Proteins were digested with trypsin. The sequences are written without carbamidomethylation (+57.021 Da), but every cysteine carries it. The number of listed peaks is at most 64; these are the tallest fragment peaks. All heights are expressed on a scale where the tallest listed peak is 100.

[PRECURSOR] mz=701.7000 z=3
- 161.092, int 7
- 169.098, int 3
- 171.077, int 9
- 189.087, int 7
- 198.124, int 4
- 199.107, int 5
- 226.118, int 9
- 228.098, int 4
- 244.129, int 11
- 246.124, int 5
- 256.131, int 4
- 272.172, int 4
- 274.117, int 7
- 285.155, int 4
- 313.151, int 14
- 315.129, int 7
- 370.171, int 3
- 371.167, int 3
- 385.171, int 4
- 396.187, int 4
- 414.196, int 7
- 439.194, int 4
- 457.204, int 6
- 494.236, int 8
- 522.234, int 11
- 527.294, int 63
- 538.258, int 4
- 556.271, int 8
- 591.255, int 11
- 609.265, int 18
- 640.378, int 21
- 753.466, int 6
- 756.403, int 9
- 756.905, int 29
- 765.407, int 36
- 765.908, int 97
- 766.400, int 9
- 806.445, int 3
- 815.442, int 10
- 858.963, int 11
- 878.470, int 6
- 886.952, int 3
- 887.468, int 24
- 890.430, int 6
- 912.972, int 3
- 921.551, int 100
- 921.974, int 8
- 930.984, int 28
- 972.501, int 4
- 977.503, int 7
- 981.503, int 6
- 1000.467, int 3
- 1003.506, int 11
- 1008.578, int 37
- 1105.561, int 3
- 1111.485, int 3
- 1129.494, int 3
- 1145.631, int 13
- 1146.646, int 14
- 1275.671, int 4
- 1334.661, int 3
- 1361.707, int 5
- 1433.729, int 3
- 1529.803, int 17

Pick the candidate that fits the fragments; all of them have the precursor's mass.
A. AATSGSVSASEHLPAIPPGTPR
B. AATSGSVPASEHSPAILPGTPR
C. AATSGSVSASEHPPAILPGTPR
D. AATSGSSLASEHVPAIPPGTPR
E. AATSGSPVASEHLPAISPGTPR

AATSGSVPASEHSPAILPGTPR, labeled B.

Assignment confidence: 99%
Identified fragments: 161.092: internal-TS-CO; 169.098: internal-PA; 171.077: internal-TS-H2O; 189.087: internal-TS; 199.107: internal-TP; 226.118: b3-H2O; 244.129: b3; 256.131: internal-PAS; 272.172: y2; 313.151: b4-H2O; 370.171: b5-H2O; 385.171: internal-PASE; 457.204: b6-H2O; 522.234: internal-PASEH; 527.294: y5; 556.271: b7-H2O; 609.265: internal-PASEHS; 640.378: y6; 753.466: y7; 756.403: y15-H2O^2; 765.407: y15^2; 921.551: y9; 921.974: y19-NH3^2; 972.501: y20-NH3^2; 1008.578: y10; 1145.631: y11; 1361.707: y13; 1529.803: y15